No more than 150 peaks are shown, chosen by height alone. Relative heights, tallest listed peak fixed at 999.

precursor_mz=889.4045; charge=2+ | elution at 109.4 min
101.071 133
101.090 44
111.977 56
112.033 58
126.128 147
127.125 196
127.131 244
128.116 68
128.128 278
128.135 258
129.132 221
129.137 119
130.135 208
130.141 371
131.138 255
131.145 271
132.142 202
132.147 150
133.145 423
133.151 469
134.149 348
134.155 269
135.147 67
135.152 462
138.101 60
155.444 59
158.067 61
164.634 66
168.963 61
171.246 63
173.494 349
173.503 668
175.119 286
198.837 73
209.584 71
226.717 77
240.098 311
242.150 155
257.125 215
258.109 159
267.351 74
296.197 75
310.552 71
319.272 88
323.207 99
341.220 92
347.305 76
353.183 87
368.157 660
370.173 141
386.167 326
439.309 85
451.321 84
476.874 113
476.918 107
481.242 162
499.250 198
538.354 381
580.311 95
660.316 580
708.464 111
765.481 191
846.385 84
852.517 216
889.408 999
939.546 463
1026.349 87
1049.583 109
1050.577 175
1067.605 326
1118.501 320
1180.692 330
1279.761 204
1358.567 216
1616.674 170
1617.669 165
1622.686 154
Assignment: (tmtpro)-DGYYEADLC(cam)PDR (strong)
Calculated mass: 1776.7950 Da
Backbone bonds with an ion: 4 of 11
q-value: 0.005
From protein: Transcription factor p65 (Rela, Q04207)
Location: 97-108
Order not shown by the fragments: G2-E5, A6-D7, L8-D11
Assignments: tag reporter (126.128), tag reporter (127.125), tag reporter (127.131), tag reporter (128.128), tag reporter (128.135), tag reporter (129.132), tag reporter (129.137), tag reporter (130.135), tag reporter (130.141), tag reporter (131.138), tag reporter (131.145), tag reporter (132.142), tag reporter (132.147), tag reporter (133.145), tag reporter (133.151), tag reporter (134.149), tag reporter (134.155), tag reporter (135.147), tag reporter (135.152), y1 (175.119), y3-17 (370.173), y5 (660.316), y7 (846.385), precursor^2 (889.408), b7 (1118.501), y11 (1358.567)

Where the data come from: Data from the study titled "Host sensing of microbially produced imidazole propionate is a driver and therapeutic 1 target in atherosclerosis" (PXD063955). The sample originates from Mus musculus. Cleaved with trypsin. These are HCD spectra acquired on Orbitrap Fusion.